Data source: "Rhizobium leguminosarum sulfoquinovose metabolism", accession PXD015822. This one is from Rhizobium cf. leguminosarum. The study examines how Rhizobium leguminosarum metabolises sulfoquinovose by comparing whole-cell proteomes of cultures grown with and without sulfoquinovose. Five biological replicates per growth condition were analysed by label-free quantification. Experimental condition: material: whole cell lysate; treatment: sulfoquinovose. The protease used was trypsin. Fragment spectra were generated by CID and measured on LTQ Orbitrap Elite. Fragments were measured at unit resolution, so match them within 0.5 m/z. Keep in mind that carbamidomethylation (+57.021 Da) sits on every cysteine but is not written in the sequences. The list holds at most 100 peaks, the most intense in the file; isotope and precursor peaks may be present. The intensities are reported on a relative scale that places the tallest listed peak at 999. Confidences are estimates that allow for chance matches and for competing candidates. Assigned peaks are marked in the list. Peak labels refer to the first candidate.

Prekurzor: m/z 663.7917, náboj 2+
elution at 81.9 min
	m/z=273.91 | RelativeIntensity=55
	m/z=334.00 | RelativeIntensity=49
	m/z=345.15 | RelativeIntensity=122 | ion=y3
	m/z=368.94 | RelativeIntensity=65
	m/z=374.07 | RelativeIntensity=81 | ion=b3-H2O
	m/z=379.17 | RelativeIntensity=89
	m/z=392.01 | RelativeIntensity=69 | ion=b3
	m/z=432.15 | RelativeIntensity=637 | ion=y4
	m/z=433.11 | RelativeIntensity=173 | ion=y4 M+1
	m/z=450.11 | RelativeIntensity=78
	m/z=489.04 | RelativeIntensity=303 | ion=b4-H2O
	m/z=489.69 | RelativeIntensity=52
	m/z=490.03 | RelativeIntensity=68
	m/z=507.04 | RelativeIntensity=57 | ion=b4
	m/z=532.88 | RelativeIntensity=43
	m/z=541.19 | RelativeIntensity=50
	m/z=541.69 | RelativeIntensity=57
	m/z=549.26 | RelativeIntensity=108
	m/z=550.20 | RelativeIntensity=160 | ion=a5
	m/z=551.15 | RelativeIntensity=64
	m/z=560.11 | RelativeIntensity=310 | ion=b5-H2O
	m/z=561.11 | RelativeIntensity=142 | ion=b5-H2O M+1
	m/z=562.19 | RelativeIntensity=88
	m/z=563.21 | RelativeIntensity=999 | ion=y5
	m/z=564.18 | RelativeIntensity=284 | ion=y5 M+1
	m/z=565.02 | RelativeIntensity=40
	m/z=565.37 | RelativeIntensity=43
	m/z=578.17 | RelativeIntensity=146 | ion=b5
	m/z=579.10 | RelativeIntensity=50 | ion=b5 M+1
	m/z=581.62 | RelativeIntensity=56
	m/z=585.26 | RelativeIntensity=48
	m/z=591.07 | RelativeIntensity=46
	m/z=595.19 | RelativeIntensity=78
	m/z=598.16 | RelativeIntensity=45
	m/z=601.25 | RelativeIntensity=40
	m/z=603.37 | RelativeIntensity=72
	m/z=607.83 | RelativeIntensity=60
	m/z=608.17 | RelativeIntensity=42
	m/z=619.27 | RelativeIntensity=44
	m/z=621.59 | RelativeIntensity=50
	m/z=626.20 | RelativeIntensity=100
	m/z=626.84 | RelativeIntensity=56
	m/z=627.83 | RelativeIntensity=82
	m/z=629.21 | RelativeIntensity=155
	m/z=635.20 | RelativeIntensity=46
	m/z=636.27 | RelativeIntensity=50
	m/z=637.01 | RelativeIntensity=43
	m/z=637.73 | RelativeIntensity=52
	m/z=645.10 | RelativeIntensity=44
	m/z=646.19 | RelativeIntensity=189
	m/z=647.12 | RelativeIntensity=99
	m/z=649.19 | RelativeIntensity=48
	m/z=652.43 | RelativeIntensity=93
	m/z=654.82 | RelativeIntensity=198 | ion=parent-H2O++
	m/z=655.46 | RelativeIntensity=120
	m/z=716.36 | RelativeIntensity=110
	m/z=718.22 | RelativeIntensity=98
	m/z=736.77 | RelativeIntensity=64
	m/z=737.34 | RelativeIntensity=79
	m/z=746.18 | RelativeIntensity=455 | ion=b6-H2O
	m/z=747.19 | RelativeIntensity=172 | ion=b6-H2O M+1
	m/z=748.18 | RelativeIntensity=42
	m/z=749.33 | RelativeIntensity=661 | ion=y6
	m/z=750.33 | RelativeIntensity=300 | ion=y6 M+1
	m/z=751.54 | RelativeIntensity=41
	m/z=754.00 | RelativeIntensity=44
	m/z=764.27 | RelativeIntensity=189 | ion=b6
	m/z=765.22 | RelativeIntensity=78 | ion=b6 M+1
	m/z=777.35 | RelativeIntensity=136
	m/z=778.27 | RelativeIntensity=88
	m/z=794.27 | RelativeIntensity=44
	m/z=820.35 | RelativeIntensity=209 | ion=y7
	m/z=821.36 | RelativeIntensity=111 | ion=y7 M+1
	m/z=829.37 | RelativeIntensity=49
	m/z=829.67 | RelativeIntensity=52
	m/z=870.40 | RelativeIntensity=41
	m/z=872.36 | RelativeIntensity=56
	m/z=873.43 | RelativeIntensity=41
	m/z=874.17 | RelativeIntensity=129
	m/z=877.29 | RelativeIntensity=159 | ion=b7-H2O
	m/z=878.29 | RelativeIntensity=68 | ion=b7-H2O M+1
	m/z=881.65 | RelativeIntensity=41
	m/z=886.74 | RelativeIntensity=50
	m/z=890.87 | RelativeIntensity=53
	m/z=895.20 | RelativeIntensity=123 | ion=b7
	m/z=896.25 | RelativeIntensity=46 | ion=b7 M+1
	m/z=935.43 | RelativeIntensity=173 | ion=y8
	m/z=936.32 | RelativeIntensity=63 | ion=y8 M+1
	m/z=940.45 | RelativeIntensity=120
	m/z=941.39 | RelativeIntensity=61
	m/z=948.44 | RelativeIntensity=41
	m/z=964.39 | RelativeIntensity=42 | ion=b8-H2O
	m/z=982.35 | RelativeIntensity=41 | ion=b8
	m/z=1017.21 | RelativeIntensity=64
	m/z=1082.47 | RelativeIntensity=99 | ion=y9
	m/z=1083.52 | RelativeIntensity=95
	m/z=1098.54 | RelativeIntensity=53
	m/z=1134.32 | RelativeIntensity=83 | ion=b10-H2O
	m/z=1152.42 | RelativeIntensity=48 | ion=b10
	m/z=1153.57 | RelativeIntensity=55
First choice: EDFDAWMSAVR
Match confidence: 0.99
PTMs: none
Monoisotopic mass: 1325.5710 Da
Precursor error: -1.6 ppm
Backbone bonds with an ion: 8 of 10
Order taken from the database: E1-D2, A9-V10